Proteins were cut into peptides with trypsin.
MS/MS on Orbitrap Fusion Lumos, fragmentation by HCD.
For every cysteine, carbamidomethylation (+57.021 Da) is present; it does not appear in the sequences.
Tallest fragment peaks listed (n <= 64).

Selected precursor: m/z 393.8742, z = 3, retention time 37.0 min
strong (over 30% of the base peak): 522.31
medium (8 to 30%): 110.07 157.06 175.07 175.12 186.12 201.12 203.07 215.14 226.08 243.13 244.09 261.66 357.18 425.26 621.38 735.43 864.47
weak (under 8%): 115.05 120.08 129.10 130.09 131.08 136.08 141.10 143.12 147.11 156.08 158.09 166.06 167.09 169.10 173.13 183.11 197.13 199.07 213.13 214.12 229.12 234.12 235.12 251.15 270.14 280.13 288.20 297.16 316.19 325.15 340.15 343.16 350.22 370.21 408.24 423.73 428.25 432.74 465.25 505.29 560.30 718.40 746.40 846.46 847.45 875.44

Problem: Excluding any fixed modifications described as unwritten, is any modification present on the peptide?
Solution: None to report.

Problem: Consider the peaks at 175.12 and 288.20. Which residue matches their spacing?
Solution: The gap amounts to 113.08; the matching residue is leucine or isoleucine (L/I) at residue mass 113.08.

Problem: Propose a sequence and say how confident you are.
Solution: SDLENVPHLR
Confidence: very high

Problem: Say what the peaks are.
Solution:
ion	m/z
y1	175.12
y2	288.20
y3	425.26
y3++	213.13
y4	522.31
y4++	261.66
y5	621.38
y6	735.43
y7	864.47
y7++	432.74
b2	203.07
y1-NH3	158.09
y3-NH3	408.24
y4-NH3	505.29
y6-NH3	718.40
y7-H2O	846.46
y7-NH3	847.45
y7-H2O++	423.73
a2	175.07
internal NV-CO	186.12
internal VP	197.13
internal DL-CO	201.12
internal NV	214.12
internal LE-CO	215.14
internal EN-H2O	226.08
internal DL	229.12
internal PH	235.12
internal LE	243.13
internal EN	244.09
internal HL	251.15
internal ENV-H2O	325.15
internal ENV	343.16
internal LEN	357.18
immonium H	110.07

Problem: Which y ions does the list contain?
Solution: y1, y2, y3, y4, y5, y6 and y7.

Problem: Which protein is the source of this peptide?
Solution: Prolargin (PRELP, P51888), residues 344 to 353.